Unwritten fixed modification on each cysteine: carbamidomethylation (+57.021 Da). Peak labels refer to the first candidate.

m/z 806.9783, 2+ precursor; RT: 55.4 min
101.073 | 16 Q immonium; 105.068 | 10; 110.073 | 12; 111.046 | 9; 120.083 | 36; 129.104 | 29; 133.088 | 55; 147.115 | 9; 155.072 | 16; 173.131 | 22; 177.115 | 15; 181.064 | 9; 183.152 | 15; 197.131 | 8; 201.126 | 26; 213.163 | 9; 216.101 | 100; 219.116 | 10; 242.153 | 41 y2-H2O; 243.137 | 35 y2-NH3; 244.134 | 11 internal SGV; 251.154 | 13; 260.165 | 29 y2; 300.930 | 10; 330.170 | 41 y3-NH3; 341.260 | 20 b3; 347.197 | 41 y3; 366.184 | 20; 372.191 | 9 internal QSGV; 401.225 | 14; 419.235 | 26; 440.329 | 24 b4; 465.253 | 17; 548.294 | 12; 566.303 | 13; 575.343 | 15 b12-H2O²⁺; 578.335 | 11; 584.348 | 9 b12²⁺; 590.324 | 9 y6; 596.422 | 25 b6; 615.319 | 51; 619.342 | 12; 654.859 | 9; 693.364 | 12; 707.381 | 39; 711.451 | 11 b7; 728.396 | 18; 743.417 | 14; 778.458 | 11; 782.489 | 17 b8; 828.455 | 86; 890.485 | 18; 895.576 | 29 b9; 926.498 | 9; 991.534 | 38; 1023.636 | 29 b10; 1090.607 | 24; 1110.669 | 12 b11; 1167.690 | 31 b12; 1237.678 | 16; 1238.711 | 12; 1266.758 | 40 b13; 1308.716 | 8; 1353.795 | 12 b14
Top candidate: KLVVGVDALQSGVSQL
Probability correct: 0.99
Chemical formula: C71H125N19O23; Monoisotopic mass: 1611.9196 Da; Bonds covered: 11 of 15; Observed mass: 1611.942 Da; Specificity: one end was not made by the enzyme; Order not fixed by the main ion series: K1-V3, G5-V6, Q15-L16

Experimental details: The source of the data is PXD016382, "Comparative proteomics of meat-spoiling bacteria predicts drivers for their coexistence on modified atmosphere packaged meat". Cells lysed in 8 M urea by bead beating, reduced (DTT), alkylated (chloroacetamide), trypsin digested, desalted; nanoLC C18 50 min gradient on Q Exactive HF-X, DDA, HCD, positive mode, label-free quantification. The sample: material: bacterial cells; medium: meat simulation medium; time: exponential growth phase. Peptides were generated by digestion with trypsin. MS instrument: Q Exactive HF-X | fragmentation: HCD.